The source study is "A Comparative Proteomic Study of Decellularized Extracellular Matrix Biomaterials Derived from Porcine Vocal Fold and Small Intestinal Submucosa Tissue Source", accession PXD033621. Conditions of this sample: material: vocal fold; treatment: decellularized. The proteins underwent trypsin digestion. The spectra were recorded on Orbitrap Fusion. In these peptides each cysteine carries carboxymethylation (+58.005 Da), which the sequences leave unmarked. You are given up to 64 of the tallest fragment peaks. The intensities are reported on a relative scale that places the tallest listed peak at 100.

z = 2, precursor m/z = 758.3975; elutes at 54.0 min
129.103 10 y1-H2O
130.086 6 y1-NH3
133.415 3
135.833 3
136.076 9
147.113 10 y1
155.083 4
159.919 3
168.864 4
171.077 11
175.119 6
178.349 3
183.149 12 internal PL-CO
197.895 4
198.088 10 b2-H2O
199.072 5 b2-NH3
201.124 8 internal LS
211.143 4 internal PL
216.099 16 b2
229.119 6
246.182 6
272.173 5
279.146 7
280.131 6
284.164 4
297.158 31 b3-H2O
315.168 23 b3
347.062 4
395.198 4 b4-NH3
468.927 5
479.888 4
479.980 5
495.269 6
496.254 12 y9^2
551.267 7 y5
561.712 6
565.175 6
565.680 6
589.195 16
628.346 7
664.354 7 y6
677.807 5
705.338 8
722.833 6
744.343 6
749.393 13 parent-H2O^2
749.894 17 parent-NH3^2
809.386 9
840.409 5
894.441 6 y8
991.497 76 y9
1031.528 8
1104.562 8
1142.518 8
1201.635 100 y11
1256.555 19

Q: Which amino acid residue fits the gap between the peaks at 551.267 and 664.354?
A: The observed gap, 113.087, agrees with the residue mass of leucine or isoleucine (L/I), 113.084.

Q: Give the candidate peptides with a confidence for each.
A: QSVPLPTELSSETK - 0.99

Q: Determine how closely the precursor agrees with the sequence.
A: Error in ppm: -1.6 (calculated m/z 758.3987).

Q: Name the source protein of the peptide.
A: MICOS complex subunit (A0A8D0MIB2), residues 219 to 232 (not unique: other genes encoding it, 3).

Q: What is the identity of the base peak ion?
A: m/z 1201.635 is y11: the last 11 residues (PLPTELSSETK), charge 1+.

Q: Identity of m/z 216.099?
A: m/z 216.099 is due to b2, that is, the first 2 residues (QS), charge 1+.